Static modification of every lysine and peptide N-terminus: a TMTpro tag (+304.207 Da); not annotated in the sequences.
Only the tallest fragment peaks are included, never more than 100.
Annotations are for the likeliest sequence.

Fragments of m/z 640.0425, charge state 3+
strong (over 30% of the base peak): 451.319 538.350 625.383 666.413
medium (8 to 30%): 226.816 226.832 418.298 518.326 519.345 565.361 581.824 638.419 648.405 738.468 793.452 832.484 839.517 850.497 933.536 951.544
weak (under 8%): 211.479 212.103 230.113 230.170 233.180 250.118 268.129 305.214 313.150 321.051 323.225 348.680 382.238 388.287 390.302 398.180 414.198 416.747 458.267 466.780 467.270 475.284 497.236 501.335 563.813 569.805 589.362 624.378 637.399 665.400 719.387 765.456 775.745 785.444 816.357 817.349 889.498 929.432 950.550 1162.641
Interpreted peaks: 451.319 (y1), 538.350 (y2), 625.383 (y3), 738.468 (y4), 839.517 (y5), 418.298 (b1), 519.345 (b2), 666.413 (b3), 850.497 (b5), 951.544 (b6), 950.550 (y6-17), 475.284 (y6-18^2+), 501.335 (b2-18), 648.405 (b3-18), 832.484 (b5-18), 933.536 (b6-18), 1162.641 (b8-18), 390.302 (a1), 638.419 (a3), 212.103 (internal TQ-18), 230.113 (internal TQ), 414.198 (internal PSTQ), 305.214 (intact tag)
Interpretation: ITFPSTQTLSSK
Match probability: 99%
Modified residues: only the fixed ones | Calculated mass: 1917.1068 Da | From protein: Uncharacterized protein (Bd2644, Q6MJX2) | Organism: Bdellovibrio bacteriovorus

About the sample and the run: The sample is from Bdellovibrio bacteriovorus HD100. Experimental condition: strain: HD100 and K-12 MG1655; material: cell pellet; genotype: wild type; medium: Ca/HEPES buffer. Digestion protease: trypsin. The mass spectrometer used for acquisition was Orbitrap Fusion Lumos.